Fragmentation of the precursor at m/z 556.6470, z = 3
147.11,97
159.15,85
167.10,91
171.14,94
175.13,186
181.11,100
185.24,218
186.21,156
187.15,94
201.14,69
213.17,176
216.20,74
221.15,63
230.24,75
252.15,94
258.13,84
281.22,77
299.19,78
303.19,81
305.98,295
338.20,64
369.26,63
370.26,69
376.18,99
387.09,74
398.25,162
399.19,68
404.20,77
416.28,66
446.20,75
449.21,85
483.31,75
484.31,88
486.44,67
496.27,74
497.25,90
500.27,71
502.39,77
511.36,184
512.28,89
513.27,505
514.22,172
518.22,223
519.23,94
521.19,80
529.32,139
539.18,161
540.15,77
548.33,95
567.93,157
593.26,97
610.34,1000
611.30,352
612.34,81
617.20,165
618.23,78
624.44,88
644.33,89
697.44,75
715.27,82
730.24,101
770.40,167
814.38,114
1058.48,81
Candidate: GKLVIVSSNC[Carbamidomethyl]PPIQR
Confidence: 99%
Formula: C72H126N22O21S | Monoisotopic mass: 1666.9189 Da | Intensity explained: 46% | Residues whose order the peaks leave open: G1-L3, V6-S7, S8-N9
Annotation:
- 175.13: y1
- 281.22: b3-18
- 299.19: b3
- 303.19: y2
- 305.98: b6^2+ or y5^2+
- 370.26: a4
- 398.25: b4
- 416.28: y3
- 483.31: a5
- 486.44: y8^2+
- 496.27: y4-17
- 511.36: b5
- 513.27: y4
- 514.22: y4 M+1
- 610.34: y5
- 611.30: y5 M+1
- 697.44: b7
- 770.40: y6
- 1058.48: y9 or b10

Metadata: Source organism: Plasmodium berghei anka. The sample: strain: ANKA; extract: anti-HA co-immunoprecipitation. MS2 resolution: low (0.5 m/z tolerance).